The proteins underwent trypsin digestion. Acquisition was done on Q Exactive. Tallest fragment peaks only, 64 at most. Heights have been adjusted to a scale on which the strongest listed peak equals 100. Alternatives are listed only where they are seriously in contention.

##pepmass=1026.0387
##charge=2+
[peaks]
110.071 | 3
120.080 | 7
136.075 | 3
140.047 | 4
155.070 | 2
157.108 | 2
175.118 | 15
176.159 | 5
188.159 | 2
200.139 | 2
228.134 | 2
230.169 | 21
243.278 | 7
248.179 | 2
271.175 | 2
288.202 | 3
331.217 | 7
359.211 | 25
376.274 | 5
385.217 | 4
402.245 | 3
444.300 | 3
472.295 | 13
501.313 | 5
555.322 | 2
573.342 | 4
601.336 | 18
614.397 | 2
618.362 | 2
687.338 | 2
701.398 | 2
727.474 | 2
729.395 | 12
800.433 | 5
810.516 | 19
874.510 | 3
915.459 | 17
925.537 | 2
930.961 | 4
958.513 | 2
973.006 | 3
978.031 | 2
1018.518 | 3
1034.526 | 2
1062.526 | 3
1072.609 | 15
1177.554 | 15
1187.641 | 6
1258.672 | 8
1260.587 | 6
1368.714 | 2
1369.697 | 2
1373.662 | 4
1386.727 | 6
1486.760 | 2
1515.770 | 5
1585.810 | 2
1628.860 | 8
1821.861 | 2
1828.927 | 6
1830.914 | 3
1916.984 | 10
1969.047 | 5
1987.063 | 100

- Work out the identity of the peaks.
  175.118	y1
288.202	y2
402.245	y3
501.313	y4
614.397	y5
727.474	y6
874.510	y7
359.211	b1
472.295	b2
601.336	b3
729.395	b4
800.433	b5
915.459	b6
1062.526	b7
1177.554	b8
157.108	y1-H2O
271.175	y2-NH3
385.217	y3-NH3
810.516	y7-CH4SO
925.537	y8-CH4SO
1072.609	y9-CH4SO
1187.641	y10-CH4SO
1258.672	y11-CH4SO
1386.727	y12-CH4SO
1515.770	y13-CH4SO
1628.860	y14-CH4SO
1260.587	b9-CH4SO
1486.760	b11-CH4SO
331.217	a1
444.300	a2
573.342	a3
701.398	a4
1034.526	a7
120.080	F immonium
230.169	tag ion

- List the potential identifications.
  [TMT6plex]-ELEQADFDM[Oxidation]LLVNLR
Estimated confidence: 99%

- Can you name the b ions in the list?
  b1, b2, b3, b4, b5, b6, b7 and b8.